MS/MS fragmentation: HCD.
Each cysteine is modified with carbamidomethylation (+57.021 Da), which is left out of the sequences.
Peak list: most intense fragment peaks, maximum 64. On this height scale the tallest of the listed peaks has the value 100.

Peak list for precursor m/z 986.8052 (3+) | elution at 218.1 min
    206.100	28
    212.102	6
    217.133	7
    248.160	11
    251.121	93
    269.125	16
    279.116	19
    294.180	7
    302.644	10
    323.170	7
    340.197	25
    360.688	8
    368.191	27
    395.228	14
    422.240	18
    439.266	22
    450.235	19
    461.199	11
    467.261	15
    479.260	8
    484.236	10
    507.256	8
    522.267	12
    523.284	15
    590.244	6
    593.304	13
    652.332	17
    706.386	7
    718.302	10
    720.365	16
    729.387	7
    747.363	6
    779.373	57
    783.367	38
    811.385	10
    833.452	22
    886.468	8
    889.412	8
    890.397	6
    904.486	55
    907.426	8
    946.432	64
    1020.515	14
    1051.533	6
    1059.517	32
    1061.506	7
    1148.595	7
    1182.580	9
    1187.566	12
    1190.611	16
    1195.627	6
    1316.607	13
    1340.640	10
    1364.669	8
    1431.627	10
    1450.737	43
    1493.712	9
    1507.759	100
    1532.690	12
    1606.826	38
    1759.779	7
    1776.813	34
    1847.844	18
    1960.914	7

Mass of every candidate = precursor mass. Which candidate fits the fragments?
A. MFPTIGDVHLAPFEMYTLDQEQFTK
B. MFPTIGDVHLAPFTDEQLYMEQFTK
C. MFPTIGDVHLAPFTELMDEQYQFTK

Candidate B, MFPTIGDVHLAPFTDEQLYMEQFTK.

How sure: 0.99
Assignments: 248.160 = y2+ | 395.228 = y3+ | 523.284 = y4+ | 652.332 = y5+ | 783.367 = y6+ | 946.432 = y7+ | 1059.517 = y8+ | 1187.566 = y9+ | 1316.607 = y10+ | 1431.627 = y11+ | 1532.690 = y12+ | 1776.813 = y14+ | 1847.844 = y15+ | 1960.914 = y16+ | 1340.640 = y23++ | 279.116 = b2+ | 1182.580 = b11+ | 1759.779 = y14-NH3+ | 251.121 = a2+ | 461.199 = internal PFTD | 484.236 = internal PTIGD | 590.244 = internal PFTDE | 718.302 = internal PFTDEQ